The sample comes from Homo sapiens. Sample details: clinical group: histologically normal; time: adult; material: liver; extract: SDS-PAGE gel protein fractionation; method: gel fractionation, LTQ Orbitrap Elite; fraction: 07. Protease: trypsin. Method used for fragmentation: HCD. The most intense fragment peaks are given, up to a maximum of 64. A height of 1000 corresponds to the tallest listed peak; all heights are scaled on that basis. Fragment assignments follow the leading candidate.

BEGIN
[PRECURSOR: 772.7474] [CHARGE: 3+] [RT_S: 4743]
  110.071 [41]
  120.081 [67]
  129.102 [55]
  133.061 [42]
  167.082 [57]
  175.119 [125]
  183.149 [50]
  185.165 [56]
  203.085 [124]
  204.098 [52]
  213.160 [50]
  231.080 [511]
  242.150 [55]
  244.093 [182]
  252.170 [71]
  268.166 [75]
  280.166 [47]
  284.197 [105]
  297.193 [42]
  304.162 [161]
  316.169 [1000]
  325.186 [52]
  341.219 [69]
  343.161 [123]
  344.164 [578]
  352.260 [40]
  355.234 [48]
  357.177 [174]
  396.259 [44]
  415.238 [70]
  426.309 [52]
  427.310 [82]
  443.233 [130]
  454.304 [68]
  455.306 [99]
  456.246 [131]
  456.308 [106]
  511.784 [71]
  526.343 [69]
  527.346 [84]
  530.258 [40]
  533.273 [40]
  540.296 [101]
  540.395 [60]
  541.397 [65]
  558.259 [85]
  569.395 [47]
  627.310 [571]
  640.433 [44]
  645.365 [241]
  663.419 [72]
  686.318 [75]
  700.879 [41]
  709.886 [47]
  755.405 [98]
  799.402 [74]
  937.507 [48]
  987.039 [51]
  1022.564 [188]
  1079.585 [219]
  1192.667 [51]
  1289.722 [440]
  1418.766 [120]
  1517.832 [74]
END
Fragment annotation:
ion	m/z
y(1) +R	175.119
y(2) +E	304.162
y(4) +PE	530.258
y(5) +P	627.310
y(6) +K	755.405
y(9) +PGL	1022.564
y(9)^2	511.784
y(10) +G	1079.585
y(10)^2	540.296
y(11) +L	1192.667
y(12) +P	1289.722
y(12)^2	645.365
y(13) +E	1418.766
y(13)^2	709.886
y(14) +V	1517.832
y(17)^2 +DQL	937.507
y(18)^2 +V	987.039
b(2) +(ac)-MG	231.080
b(3) +L	344.164
b(4) +V	443.233
b(5) +D	558.259
b(6) +Q	686.318
b(7) +L	799.402
y(13)-H2O^2	700.879
a(2)	203.085
a(3)	316.169
a(4)	415.238
int. LV-CO	185.165
int. LV	213.160
int. QL	242.150
int. DQ	244.093
int. PLG	268.166
int. LGPG	325.186
int. QLV	341.219
int. VDQ	343.161
int. DQL	357.177
int. PGLK	396.259
int. LVDQ	456.246
Best hit: (ac)-MGLVDQLVEPLGPGLKPPEER [99%]
Mods: acetylation on the N-terminus
Chemical formula: C103H170N26O32S
Theoretical neutral mass: 2315.2195 Da
Backbone bonds with an ion: 16 of 20
From protein: Trifunctional enzyme subunit alpha, mitochondrial (HADHA, P40939)
Residues: 215-235
Organism: Homo sapiens
Neutral mass: 2315.220 Da
Order taken from the database: M1-G2, P13-L15, P18-E19